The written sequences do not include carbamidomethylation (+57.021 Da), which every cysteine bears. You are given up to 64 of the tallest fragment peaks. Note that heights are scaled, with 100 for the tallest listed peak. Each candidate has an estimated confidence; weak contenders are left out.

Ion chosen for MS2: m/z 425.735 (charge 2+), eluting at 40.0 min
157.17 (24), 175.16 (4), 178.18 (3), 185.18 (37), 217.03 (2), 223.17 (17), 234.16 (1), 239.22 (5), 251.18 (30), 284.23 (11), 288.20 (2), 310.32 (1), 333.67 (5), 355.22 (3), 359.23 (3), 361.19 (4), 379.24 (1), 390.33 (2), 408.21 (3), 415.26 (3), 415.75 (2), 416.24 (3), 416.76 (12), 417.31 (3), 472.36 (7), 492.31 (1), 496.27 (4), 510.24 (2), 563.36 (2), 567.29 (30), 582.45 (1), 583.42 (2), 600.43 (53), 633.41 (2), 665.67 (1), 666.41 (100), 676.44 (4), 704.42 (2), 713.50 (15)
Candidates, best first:
#1 ALVADAYK 0.99
Mods: none; Formula: C39H63N9O12; Calculated monoisotopic mass: 849.4596 Da; Intensity explained: 57%; Backbone bonds with an ion: 4 of 7; From protein: AAA+ ATPase domain-containing protein (AB1Y20_006266, A0AB34J1D8); Organism: Prymnesium parvum; Neutral mass: 849.455 Da; Order taken from the database: A1-L2, D5-Y7
Ions assigned:
496.27  y4
567.29  y5
666.41  y6
333.67  y6^2
185.18  b2
284.23  b3
355.22  b4
704.42  b7
157.17  a2
676.44  a7
416.76  p-18^2

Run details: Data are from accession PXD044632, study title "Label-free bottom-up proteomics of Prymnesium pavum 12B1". Sample source (organism): Prymnesium parvum. Sample conditions: strain: 12B1; material: lyophilized cell pellet; extract: tryptic peptides (urea/SDS lysate). Digestion: trypsin. Spectra were recorded on Orbitrap Fusion using CID fragmentation. Fragment m/z values are accurate only to about 0.5.